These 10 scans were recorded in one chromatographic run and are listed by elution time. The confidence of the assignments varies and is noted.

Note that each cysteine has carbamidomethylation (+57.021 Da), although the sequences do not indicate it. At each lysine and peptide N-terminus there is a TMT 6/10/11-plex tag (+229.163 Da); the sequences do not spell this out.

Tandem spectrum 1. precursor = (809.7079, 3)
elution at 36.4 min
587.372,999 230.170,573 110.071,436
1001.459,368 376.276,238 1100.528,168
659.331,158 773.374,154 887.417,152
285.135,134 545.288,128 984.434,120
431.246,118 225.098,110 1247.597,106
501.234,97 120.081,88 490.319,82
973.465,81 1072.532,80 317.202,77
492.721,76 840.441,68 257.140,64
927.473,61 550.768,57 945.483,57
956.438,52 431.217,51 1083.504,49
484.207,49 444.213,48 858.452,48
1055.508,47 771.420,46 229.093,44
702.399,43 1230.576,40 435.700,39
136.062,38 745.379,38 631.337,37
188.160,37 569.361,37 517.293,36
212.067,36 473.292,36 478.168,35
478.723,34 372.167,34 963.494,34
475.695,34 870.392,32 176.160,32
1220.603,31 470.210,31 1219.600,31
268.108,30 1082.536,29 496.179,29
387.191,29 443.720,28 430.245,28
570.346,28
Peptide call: SNNNNNNVFHSSS[Phospho]DPNK
Confidence in the match: high, 85%
Other contenders: SNNNNNNVFHSS[Phospho]SDPNK - very low, 15%
These differ only in where the modification sits.
Error: +0.0 ppm | Intensity explained: 83% | Bond coverage: 14 of 16 | Protein's organism: Plasmodium falciparum
Fragment annotation (best match): immonium H 110.071, immonium F 120.081, internal HS 225.098, internal NN 229.093, intact tag 230.170, internal FH-CO 257.140, internal FH 285.135, b1 317.202, internal FHS 372.167, y1 376.276, b2 431.246, y2-NH3 473.292, y6^2+ 478.723, y2 490.319, a3 517.293, b3 545.288, y3-H2O 569.361, y3-NH3 570.346, y3 587.372, a4 631.337, b4 659.331, y4 702.399, a5 745.379, y5-H3PO4 771.420, b5 773.374, y6-H3PO4 858.452, b6-NH3 870.392, b6 887.417, y7-H3PO4 945.483, y6 956.438, a7 973.465, b7-NH3 984.434, b7 1001.459, a8 1072.532, b8-NH3 1083.504, b8 1100.528, a9 1219.600, a9 isotope 1220.603, b9-NH3 1230.576, b9 1247.597

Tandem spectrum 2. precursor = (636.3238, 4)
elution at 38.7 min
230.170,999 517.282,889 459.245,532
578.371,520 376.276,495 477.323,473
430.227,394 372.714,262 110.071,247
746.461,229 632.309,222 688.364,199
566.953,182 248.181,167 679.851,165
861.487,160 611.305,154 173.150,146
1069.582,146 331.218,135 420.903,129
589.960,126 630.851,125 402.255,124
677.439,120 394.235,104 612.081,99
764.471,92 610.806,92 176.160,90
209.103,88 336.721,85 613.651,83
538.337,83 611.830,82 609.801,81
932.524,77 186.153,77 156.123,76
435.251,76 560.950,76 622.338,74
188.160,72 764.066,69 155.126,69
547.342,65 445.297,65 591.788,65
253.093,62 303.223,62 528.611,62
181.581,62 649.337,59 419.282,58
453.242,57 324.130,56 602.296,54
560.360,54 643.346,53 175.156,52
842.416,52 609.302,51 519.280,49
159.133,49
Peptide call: TADDRKDDHADS[Phospho]VTTK
Confidence in the match: very high, 99%
Error: -0.8 ppm | Intensity explained: 68% | Bond coverage: 12 of 15 | Protein's organism: Plasmodium falciparum
Fragment annotation: immonium H 110.071, internal HA 209.103, intact tag 230.170, internal DH 253.093, a1 303.223, internal DHA 324.130, b1 331.218, y1 376.276, b2 402.255, b7^3+ 420.903, b8^3+ 459.245, y2 477.323, b3 517.282, b10^3+ 528.611, y3-H2O 560.360, b11^3+ 566.953, y3 578.371, precursor-H3PO4^4+ 611.830, precursor-H3PO4^4+ isotope 612.081, b7-NH3^2+ 622.338, b7^2+ 630.851, b4 632.309, y4 677.439, b8-NH3^2+ 679.851, b8^2+ 688.364, y5-H3PO4 746.461, y6-H3PO4 861.487, y7-H3PO4 932.524, y8-H3PO4 1069.582

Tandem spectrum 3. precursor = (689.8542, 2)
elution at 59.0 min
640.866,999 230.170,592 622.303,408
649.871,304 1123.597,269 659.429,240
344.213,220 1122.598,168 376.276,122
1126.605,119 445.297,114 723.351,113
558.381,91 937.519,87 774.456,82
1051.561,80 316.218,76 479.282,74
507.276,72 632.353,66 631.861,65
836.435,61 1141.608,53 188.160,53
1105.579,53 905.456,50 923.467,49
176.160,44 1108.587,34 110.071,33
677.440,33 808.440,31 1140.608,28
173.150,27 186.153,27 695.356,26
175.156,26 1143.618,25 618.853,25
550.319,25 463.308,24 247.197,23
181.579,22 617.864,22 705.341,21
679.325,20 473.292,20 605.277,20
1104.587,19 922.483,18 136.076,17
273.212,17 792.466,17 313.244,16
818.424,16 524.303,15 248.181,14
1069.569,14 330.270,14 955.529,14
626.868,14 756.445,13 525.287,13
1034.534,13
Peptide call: NYDTLS[Phospho]K
Confidence in the match: very high, 99%
Error: -0.6 ppm | Intensity explained: 64% | Bond coverage: 6 of 6 | Protein's organism: Plasmodium falciparum
Fragment annotation: immonium Y 136.076, intact tag 230.170, a1 316.218, b1 344.213, y1 376.276, y2-H3PO4 445.297, a2 479.282, b2 507.276, y3-H3PO4 558.381, b3-NH3 605.277, b3 622.303, precursor-H3PO4^2+ 640.866, y4-H3PO4 659.429, a4 695.356, b4-H2O 705.341, b4 723.351, y5-H3PO4 774.456, a5 808.440, b5-H2O 818.424, b5 836.435, b6-H3PO4 905.456, y6-H3PO4 937.519

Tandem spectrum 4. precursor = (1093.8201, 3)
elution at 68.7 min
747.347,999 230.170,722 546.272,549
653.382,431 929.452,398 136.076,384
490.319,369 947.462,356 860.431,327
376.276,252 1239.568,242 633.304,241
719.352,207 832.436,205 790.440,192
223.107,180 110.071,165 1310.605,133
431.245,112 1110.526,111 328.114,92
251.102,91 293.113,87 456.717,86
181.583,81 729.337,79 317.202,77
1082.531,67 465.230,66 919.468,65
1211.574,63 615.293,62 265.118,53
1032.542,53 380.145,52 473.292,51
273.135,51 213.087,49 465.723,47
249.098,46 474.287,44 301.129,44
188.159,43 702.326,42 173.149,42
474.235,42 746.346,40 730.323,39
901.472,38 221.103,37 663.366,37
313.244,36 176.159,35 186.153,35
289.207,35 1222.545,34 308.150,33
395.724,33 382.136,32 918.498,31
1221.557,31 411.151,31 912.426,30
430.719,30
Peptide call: SNDSNISYEALPDDTS[Phospho]NDNQHYNK
Confidence in the match: low, 55%
Other contenders: SNDSNISYEALPDDT[Phospho]SNDNQHYNK - low, 40%
These differ only in where the modification sits.
Protein's organism: Plasmodium falciparum
Fragment annotation (best match): immonium H 110.071, immonium Y 136.076, internal PD 213.087, internal SY-CO 223.107, intact tag 230.170, internal SY 251.102, internal YE-CO 265.118, internal HY-CO 273.135, a1 289.207, internal YE 293.113, internal HY 301.129, b1 317.202, internal PDD 328.114, y1 376.276, internal SYE 380.145, y4^2+ 395.724, b2 431.245, y2-NH3 473.292, y2 490.319, b3 546.272, b4-H2O 615.293, b4 633.304, y3 653.382, a5 719.352, b5-H2O 729.337, b5-NH3 730.323, b5 747.347, y4 790.440, a6 832.436, b6 860.431, y5-NH3 901.472, y5 918.498, a7 919.468, b7-H2O 929.452, b7 947.462, y6 1032.542, a8 1082.531, b8 1110.526, a9 1211.574, b9-H2O 1221.557, b9-NH3 1222.545, b9 1239.568, b10 1310.605

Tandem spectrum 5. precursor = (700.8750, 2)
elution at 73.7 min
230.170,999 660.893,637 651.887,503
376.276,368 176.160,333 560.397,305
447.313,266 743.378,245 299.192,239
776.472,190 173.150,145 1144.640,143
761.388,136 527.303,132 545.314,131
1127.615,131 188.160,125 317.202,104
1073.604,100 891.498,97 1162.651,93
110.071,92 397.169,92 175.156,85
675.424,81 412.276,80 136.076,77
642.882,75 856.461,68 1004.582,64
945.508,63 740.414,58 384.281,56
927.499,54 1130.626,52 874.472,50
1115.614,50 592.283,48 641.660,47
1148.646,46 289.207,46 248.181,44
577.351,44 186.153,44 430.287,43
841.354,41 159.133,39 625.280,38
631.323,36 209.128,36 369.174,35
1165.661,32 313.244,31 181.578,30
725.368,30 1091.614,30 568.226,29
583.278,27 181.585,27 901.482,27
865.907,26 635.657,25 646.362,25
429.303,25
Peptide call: S[Phospho]IDTDIAK
Confidence in the match: very high, 99%
Error: -0.8 ppm | Intensity explained: 51% | Bond coverage: 7 of 7 | Protein's organism: Plasmodium falciparum
Fragment annotation: intact tag 230.170, a1 369.174, y1 376.276, b1 397.169, b2-H3PO4 412.276, y2-H2O 429.303, y2-NH3 430.287, y2 447.313, b3-H3PO4 527.303, y3 560.397, b3 625.280, precursor-H3PO4^2+ 651.887, y4 675.424, b5-H3PO4 743.378, y5 776.472, b5 841.354, b6-H3PO4 856.461, y6-NH3 874.472, y6 891.498, b7-H3PO4 927.499, y7 1004.582

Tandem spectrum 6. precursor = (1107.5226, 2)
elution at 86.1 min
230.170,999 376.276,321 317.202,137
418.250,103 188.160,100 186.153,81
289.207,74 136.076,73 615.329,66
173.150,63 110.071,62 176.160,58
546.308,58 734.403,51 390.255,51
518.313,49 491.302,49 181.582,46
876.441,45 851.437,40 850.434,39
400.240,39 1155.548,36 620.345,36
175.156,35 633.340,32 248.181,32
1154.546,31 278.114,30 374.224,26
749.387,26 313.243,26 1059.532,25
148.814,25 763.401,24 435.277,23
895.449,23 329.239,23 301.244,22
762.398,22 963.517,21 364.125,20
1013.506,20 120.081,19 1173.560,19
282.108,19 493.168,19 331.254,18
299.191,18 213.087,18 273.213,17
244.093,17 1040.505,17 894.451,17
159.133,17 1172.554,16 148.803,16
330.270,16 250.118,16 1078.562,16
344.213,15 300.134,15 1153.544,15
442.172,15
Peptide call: STQSFNY[Phospho]NITEEDK
Confidence in the match: low, 60%
Other contenders: STQS[Phospho]FNYNITEEDK - very low, 35%
These differ only in where the modification sits.
Protein's organism: Plasmodium falciparum
Fragment annotation (best match): immonium F 120.081, immonium Y 136.076, intact tag 230.170, a1 289.207, b1 317.202, y1 376.276, a2 390.255, b2-H2O 400.240, b2 418.250, y2 491.302, a3 518.313, b3 546.308, b4-H2O 615.329, y3 620.345, b4 633.340, y4 749.387, b5-H2O 762.398, y5 850.434, y5 isotope 851.437, b6-H2O 876.441, b6 894.451, y6 963.517

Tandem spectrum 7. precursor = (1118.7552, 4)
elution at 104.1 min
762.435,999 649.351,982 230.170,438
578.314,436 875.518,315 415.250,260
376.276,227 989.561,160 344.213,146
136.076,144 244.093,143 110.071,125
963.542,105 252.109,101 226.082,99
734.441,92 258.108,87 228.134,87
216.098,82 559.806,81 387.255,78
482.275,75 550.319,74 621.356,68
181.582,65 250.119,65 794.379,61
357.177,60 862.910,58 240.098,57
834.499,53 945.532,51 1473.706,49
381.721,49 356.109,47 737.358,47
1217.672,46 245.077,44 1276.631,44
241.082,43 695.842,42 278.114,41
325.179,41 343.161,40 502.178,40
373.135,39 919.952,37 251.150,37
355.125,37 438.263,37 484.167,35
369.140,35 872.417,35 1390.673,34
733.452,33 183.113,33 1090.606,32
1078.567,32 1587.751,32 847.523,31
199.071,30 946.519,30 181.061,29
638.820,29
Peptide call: NAYALINEVNYS[Phospho]QEDEQEVIHNTNS[Phospho]EDETSNRK
Confidence in the match: low, 50%
Other contenders: NAYALINEVNY[Phospho]SQEDEQEVIHNTNS[Phospho]EDETSNRK - very low, 30%; NAYALINEVNYSQEDEQEVIHNT[Phospho]NS[Phospho]EDETSNRK - very low, 10%
These differ only in where the modification sits.
Protein's organism: Plasmodium falciparum
Fragment annotation (best match): immonium H 110.071, immonium Y 136.076, internal NT 216.098, internal NE-H2O 226.082, internal IN 228.134, intact tag 230.170, internal QE-H2O 240.098, internal NE 244.093, internal ED 245.077, internal NY-CO 250.119, internal IH 251.150, internal HN 252.109, internal QE 258.108, internal NY 278.114, internal NEV 343.161, b1 344.213, internal QED-H2O 355.125, internal INE 357.177, internal QED 373.135, y1 376.276, a2 387.255, b2 415.250, y6^2+ 482.275, internal QEDE 502.178, a3 550.319, b3 578.314, a4 621.356, y9-H3PO4^2+ 638.820, b4 649.351, y10-H3PO4^2+ 695.842, y4 733.452, a5 734.441, b5 762.435, y5 834.499, a6 847.523, b6 875.518, y6-H2O 945.532, y6-NH3 946.519, y6 963.542, b7 989.561, y7 1078.567, b9 1217.672, y9-H3PO4 1276.631, y10-H3PO4 1390.673

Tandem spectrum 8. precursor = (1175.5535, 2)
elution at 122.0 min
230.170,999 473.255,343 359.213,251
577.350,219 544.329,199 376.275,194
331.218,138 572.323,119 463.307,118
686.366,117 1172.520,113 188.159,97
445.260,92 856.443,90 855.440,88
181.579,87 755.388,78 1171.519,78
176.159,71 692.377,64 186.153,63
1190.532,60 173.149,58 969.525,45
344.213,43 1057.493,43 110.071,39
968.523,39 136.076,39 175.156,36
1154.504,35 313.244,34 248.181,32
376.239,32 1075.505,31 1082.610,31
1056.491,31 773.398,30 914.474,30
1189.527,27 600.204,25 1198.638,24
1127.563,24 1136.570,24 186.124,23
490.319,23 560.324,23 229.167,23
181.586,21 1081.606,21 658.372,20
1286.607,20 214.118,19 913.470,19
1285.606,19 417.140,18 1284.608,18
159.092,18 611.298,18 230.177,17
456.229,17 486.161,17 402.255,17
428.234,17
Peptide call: ENVNS[Phospho]WDDIIYDNSK
Confidence in the match: very high, 99%
Error: -0.3 ppm | Intensity explained: 74% | Bond coverage: 11 of 14 | Protein's organism: Plasmodium falciparum
Fragment annotation: immonium Y 136.076, immonium W 159.092, internal NV-CO 186.124, internal NV 214.118, intact tag 230.170, a1 331.218, b1 359.213, y1 376.275, internal WDD 417.140, a2 445.260, b2-NH3 456.229, y2 463.307, b2 473.255, a3 544.329, y3-NH3 560.324, b3 572.323, y3 577.350, a4 658.372, b4 686.366, y4 692.377, b5-H3PO4 755.388, y5 855.440, y5 isotope 856.443, y6 968.523, y6 isotope 969.525, b7-H3PO4 1056.491, y7 1081.606, b8-H3PO4 1171.519, b9-H3PO4 1284.608, b9-H3PO4 isotope 1285.606, b9-H3PO4 2nd isotope 1286.607

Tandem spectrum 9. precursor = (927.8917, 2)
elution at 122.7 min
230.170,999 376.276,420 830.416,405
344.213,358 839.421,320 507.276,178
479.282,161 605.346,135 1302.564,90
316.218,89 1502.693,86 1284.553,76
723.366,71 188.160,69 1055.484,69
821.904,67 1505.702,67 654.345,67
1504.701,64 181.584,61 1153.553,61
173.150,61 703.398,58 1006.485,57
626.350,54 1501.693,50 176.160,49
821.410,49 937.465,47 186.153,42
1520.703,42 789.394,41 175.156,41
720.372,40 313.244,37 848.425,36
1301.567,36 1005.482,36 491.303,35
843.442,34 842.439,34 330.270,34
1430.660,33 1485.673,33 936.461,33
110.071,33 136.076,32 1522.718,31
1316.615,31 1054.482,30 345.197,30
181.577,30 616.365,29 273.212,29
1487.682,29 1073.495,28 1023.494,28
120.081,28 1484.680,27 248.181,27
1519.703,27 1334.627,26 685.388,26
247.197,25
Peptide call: NYFS[Phospho]FS[Phospho]DNDK
Confidence in the match: very high, 99%
Error: +0.5 ppm | Intensity explained: 50% | Bond coverage: 7 of 9 | Protein's organism: Plasmodium falciparum
Fragment annotation: immonium F 120.081, immonium Y 136.076, intact tag 230.170, a1 316.218, b1 344.213, y1 376.276, a2 479.282, y2 491.303, b2 507.276, y3 605.346, a3 626.350, b3 654.345, y4 720.372, b4-H3PO4 723.366, y5-H3PO4 789.394, y6-H3PO4 936.461

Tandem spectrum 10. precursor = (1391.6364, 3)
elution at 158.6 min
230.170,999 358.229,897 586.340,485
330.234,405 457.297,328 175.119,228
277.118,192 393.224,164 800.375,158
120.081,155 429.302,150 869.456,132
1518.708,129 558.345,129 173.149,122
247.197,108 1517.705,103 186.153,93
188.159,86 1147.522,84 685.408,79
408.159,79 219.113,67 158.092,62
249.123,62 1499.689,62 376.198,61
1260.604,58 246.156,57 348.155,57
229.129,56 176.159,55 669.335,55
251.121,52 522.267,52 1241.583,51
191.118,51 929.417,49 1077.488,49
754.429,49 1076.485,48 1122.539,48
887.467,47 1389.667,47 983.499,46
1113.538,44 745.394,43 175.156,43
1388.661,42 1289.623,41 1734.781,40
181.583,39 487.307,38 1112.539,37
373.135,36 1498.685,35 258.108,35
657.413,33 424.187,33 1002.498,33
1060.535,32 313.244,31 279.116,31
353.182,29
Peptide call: QVEVS[Phospho]DNEEAADKEEEVTDEQLAFEMFEFAR
Confidence in the match: very high, 98%
Error: +0.3 ppm | Intensity explained: 88% | Bond coverage: 16 of 30 | Protein's organism: Plasmodium falciparum
Fragment annotation: immonium F 120.081, y1-NH3 158.092, y1 175.119, internal AF-CO 191.118, internal AF 219.113, y2-NH3 229.129, intact tag 230.170, y2 246.156, internal FE-CO 249.123, internal MF-CO 251.121, internal EQ 258.108, internal FE 277.118, internal MF 279.116, a1 330.234, internal AFE 348.155, b1 358.229, internal NEE 373.135, y3-NH3 376.198, y3 393.224, internal FEM 408.159, internal FEF 424.187, a2 429.302, b2 457.297, internal KE 487.307, y4 522.267, a3 558.345, b3 586.340, a4 657.413, y5 669.335, b4 685.408, internal KEEE 745.394, b5-H3PO4 754.429, y6 800.375, b6-H3PO4 869.456, y7 929.417, b7-H3PO4 983.499, y8 1076.485, y8 isotope 1077.488, b8-H3PO4 1112.539, b8-H3PO4 isotope 1113.538, y9 1147.522, b9-H3PO4 1241.583, y10 1260.604, y11 1388.661, y11 isotope 1389.667, b12-H3PO4 1498.685, y12-H2O 1499.689, y12 1517.705, y12 isotope 1518.708

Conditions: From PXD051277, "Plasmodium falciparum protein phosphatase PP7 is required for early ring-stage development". Organism(s): Plasmodium falciparum 3D7. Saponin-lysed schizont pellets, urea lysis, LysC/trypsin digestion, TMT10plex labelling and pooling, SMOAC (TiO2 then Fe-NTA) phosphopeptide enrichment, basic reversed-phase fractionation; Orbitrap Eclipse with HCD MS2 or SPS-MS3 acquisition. Proteolysis: trypsin. The peptide ions were fragmented by HCD; the mass spectrometer was Orbitrap Eclipse.